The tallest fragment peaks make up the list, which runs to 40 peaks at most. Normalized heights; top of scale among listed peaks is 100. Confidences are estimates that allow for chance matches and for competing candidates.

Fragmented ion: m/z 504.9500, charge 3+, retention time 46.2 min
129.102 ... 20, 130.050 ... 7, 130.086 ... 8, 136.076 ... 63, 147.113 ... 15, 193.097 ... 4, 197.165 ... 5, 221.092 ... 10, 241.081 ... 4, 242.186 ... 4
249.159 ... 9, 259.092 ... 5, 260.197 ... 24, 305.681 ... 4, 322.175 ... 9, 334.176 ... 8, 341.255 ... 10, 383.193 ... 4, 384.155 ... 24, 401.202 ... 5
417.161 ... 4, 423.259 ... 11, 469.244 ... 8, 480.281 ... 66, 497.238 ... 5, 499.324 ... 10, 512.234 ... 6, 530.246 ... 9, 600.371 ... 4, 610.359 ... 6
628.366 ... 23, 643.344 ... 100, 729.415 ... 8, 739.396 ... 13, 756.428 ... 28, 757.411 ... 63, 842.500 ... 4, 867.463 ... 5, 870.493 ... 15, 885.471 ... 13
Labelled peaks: y5 643.344; y4 480.281; Imm-Y 136.076; b7 757.411; y6 756.428; internal YGY 384.155; y2 260.197; b6 628.366; y1-H2O 129.102; b8 870.493; y1 147.113; y7 885.471; b7-H2O 739.396; y3 423.259; b5 499.324; b3 341.255; internal YG 221.092; y5^2+ 322.175; a7 729.415; internal LYG 334.176; y1-NH3 130.086; b6-H2O 610.359; internal LGTE 401.202; internal EE 259.092; y7-H2O 867.463; internal LYGY 497.238; y2-H2O 242.186; b6-H2O^2+ 305.681; internal EE-H2O 241.081; a6 600.371; internal GTEE 417.161; a8 842.500; internal YG-CO 193.097
Peptide: KVLGTEELYGYLK
Reliability: confident
Alternatives: none
Mods: none; Theoretical neutral mass: 1511.8235 Da; Precursor mass error: +3.1 ppm; Cleavages seen: 9 of 12; Organism: Homo sapiens; Order not shown by the fragments: K1-L3, G4-T5

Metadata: The sample material stems from Homo sapiens. The technique used to fragment the peptides was HCD.